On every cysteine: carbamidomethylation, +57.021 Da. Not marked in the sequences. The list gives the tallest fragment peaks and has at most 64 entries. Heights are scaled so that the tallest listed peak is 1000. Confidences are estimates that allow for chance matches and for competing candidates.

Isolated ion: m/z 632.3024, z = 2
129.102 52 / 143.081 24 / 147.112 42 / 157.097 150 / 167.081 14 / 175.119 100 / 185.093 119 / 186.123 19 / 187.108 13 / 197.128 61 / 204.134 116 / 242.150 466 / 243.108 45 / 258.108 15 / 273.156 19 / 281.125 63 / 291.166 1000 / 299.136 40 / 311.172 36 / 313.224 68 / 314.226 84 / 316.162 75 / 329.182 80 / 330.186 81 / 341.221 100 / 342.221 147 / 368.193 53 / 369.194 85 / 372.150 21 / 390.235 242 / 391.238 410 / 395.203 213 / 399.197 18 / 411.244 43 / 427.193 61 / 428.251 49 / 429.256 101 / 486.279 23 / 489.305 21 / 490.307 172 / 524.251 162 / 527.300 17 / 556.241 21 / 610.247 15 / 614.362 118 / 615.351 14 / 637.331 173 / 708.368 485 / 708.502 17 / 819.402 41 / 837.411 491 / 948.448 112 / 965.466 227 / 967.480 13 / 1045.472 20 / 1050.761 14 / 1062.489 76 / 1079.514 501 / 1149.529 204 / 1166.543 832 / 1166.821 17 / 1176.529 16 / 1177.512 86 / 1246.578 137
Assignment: PSNQEALEGYR, secure
Modified residues: none | Molecular formula: C53H82N16O20 | Monoisotopic mass: 1262.5891 Da | Explained intensity: 50% | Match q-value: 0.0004 | Protein: Stress-induced-phosphoprotein 1 (LOC113497453, A0A7E5VWU5) | Protein positions: 461-471 | Taxon: Trichoplusia ni | Observed mass: 1262.590 Da | Peptide ends: one end was not made by the enzyme
Annotated peaks: 175.12 [y1] | 395.20 [y3] | 524.25 [y4] | 637.33 [y5] | 708.37 [y6] | 837.41 [y7] | 965.47 [y8] | 1079.51 [y9] | 1166.54 [y10] | 185.09 [b2] | 299.14 [b3] | 427.19 [b4] | 556.24 [b5] | 819.40 [y7-H2O] | 948.45 [y8-NH3] | 1062.49 [y9-NH3] | 1149.53 [y10-NH3] | 167.08 [b2-H2O] | 281.13 [b3-H2O] | 610.25 [b6-NH3] | 157.10 [a2] | 399.20 [a4] | 243.11 [int NQ] | 258.11 [int QE] | 372.15 [int NQE]

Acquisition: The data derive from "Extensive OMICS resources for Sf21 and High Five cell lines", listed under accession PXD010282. Species listed for the study: Spodoptera frugiperda and Trichoplusia ni. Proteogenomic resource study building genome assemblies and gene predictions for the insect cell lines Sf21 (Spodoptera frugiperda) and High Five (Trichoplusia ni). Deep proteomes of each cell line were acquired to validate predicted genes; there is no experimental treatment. Recorded for this sample: strain: High Five; material: cells; extract: tryptic peptides, high pH reversed-phase prefractionated; method: MaxQuant Andromeda peak list, HCD FTMS. Cleaved with trypsin. The peak lists were processed by MaxQuant, which moves fragments of known charge to their 1+ m/z.